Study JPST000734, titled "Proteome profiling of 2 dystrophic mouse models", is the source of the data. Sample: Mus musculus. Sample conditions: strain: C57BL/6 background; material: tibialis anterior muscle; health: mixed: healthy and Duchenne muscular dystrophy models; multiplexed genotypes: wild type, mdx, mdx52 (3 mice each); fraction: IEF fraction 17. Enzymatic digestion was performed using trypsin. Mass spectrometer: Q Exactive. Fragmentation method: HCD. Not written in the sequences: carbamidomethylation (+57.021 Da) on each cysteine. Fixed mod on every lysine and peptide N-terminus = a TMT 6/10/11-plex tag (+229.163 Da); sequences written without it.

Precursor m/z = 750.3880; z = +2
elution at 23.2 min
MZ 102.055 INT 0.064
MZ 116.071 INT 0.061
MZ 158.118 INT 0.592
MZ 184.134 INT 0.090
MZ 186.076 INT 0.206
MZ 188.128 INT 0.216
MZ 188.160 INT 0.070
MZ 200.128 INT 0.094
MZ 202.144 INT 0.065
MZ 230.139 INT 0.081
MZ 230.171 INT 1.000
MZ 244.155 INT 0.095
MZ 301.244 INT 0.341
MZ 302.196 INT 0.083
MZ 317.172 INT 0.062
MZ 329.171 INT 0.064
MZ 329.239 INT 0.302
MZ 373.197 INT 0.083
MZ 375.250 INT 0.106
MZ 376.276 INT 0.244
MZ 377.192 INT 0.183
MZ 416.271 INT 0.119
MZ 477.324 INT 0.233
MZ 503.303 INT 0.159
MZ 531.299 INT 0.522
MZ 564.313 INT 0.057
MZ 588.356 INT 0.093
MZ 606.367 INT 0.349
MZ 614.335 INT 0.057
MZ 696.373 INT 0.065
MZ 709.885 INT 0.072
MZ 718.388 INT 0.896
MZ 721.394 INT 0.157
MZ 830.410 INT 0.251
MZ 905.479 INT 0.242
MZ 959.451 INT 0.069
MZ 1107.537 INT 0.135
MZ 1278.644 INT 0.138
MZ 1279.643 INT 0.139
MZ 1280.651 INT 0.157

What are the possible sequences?
VSDM[Oxidation]TDETK
Match confidence: firm

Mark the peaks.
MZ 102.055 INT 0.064 imm(E)
MZ 116.071 INT 0.061 ?
MZ 158.118 INT 0.592 ?
MZ 184.134 INT 0.090 ?
MZ 186.076 INT 0.206 ?
MZ 188.128 INT 0.216 ?
MZ 188.160 INT 0.070 ?
MZ 200.128 INT 0.094 ?
MZ 202.144 INT 0.065 ?
MZ 230.139 INT 0.081 ?
MZ 230.171 INT 1.000 intact tag
MZ 244.155 INT 0.095 ?
MZ 301.244 INT 0.341 a(1)
MZ 302.196 INT 0.083 ?
MZ 317.172 INT 0.062 ?
MZ 329.171 INT 0.064 ?
MZ 329.239 INT 0.302 b(1)
MZ 373.197 INT 0.083 ?
MZ 375.250 INT 0.106 ?
MZ 376.276 INT 0.244 y(1)
MZ 377.192 INT 0.183 ?
MZ 416.271 INT 0.119 b(2)
MZ 477.324 INT 0.233 y(2)
MZ 503.303 INT 0.159 a(3)
MZ 531.299 INT 0.522 b(3)
MZ 564.313 INT 0.057 ?
MZ 588.356 INT 0.093 y(3)-H2O
MZ 606.367 INT 0.349 y(3)
MZ 614.335 INT 0.057 b(4)-CH4SO
MZ 696.373 INT 0.065 ?
MZ 709.885 INT 0.072 ?
MZ 718.388 INT 0.896 precursor-CH4SO++
MZ 721.394 INT 0.157 y(4)
MZ 830.410 INT 0.251 b(6)-CH4SO
MZ 905.479 INT 0.242 y(6)-CH4SO
MZ 959.451 INT 0.069 b(7)-CH4SO
MZ 1107.537 INT 0.135 y(8)-CH4SO
MZ 1278.644 INT 0.138 ?
MZ 1279.643 INT 0.139 ?
MZ 1280.651 INT 0.157 ?

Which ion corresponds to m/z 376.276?
The peak at m/z 376.276 is the ion y(1), which here means the last residue (K), charge 1+.

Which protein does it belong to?
Cardiomyopathy-associated protein 5 (Cmya5, E9QLJ0), residues 2414 to 2422.

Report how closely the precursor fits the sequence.
Expected m/z 750.3868; deviation +1.6 ppm.

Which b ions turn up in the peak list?
b1, b2 and b3.